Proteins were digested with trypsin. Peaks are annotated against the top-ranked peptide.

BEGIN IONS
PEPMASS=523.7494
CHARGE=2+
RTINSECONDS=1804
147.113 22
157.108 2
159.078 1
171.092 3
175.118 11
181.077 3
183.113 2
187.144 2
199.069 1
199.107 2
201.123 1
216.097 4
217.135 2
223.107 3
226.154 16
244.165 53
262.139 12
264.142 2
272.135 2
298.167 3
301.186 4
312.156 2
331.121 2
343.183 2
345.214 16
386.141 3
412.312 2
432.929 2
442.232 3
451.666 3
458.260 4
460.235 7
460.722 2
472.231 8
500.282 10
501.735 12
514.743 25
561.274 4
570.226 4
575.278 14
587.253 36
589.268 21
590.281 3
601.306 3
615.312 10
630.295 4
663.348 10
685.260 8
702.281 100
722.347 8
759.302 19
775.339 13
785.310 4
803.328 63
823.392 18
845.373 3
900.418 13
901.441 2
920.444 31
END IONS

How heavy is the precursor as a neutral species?
Neutral mass: 1045.484 Da; formula: (m/z − 1.00728) × 2.

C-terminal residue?
It is lysine (K).

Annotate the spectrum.
147.113 (y1 +K), 244.165 (y2 +P), 345.214 (y3 +T), 460.235 (y4 +D), 575.278 (y5 +D), 343.183 (b2 +RW), 472.231 (b3 +E), 587.253 (b4 +D), 702.281 (b5 +D), 803.328 (b6 +T), 226.154 (y2-H2O), 442.232 (y4-H2O), 570.226 (b4-NH3), 685.260 (b5-NH3), 785.310 (b6-H2O), 775.339 (a6), 514.743 (p-H2O 2+), 199.107 (internal TP)

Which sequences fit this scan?
RWEDDTPK 99%